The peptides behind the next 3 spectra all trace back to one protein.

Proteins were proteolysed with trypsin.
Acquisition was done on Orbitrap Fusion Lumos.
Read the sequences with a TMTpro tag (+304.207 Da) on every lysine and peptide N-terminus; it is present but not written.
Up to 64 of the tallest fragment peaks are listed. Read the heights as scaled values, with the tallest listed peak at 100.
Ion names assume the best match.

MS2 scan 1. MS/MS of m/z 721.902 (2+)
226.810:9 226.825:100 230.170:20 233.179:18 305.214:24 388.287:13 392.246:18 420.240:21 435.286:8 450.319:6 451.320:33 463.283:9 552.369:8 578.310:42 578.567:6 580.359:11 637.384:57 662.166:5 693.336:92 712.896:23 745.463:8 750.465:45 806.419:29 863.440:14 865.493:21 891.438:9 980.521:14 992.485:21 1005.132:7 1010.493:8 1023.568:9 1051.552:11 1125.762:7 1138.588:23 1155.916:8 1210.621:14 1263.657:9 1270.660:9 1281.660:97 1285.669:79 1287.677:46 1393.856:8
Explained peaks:
y1 +K: 451.320
y2 +E: 580.359
y3 +G: 637.384
y4 +I: 750.465
y5 +D: 865.493
y6 +D: 980.521
y7 +A: 1051.552
b1 +S: 392.246
b2 +A: 463.283
b3 +D: 578.310
b4 +D: 693.336
b5 +I: 806.419
b6 +G: 863.440
b7 +E: 992.485
a2: 435.286
parent-H2O++: 712.896
tag ion: 305.214
ID: SADDIGEK
Reliability: 99%

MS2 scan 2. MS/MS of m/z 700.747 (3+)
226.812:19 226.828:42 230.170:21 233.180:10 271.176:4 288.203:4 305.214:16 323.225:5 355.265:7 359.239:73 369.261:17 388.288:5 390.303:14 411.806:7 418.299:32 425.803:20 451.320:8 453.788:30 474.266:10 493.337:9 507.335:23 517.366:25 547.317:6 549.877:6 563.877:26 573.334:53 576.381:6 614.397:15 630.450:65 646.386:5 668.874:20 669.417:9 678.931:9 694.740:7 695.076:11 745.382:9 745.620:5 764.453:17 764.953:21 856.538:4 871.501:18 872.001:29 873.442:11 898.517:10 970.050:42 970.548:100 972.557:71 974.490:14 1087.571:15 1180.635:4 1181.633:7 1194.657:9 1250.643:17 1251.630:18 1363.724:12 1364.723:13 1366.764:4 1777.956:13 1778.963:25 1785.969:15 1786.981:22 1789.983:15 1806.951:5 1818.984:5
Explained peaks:
y2 +IR: 288.203
y3 +A: 359.239
y4 +D: 474.266
y5 +V: 573.334
y7 +GD: 745.382
y8 +Q: 873.442
y9 +T: 974.490
y10 +L: 1087.571
y11 +Y: 1250.643
y12 +I: 1363.724
b1++ +K: 369.261
b2++ +I: 425.803
b3++ +Y: 507.335
b4++ +L: 563.877
b5++ +T: 614.397
b8++ +QGD: 764.453
b10++ +VD: 871.501
y2-NH3: 271.176
parent-H2O+++: 694.740
parent-NH3+++: 695.076
tag ion: 305.214
b8++ isotope: 764.953
b10++ isotope: 872.001
y12 isotope: 1364.723
ID: KIYLTQGDVDAIR
Reliability: 99%

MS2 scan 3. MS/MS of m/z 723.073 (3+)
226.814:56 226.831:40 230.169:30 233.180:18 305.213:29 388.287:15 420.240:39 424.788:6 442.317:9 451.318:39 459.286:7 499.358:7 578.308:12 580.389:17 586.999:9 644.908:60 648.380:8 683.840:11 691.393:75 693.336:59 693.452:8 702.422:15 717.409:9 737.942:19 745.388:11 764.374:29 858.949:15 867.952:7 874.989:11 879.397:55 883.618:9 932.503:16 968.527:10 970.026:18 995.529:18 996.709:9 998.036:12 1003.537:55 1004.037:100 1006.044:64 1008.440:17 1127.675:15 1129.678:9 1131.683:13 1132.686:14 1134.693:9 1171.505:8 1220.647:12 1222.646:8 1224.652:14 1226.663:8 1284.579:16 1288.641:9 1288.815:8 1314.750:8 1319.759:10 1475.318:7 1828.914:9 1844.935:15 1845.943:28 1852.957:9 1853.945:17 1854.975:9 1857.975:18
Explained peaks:
y1 +K: 451.318
y2 +K: 883.618
y2++: 442.317
y3 +L: 996.709
y4++ +Y: 580.389
y5 +E: 1288.815
y5++: 644.908
y6++ +N(deam): 702.422
y7++ +A: 737.942
b1 +D: 420.240
b3 +SA: 578.308
b4 +D: 693.336
b5 +A: 764.374
b6 +N(deam): 879.397
b7 +E: 1008.440
b8 +Y: 1171.505
b9 +L: 1284.579
b10++ +K: 858.949
tag ion: 305.213
ID: DSADAN(deam)EYLKK
Reliability: 99%

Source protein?
Tail-specific protease (prc, Q6MP94).

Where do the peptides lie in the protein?
KIYLTQGDVDAIR (73-85), DSADANEYLKK (149-159), SADDIGEK (530-537).

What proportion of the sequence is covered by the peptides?
That is 32 of 673 residues, so 5%.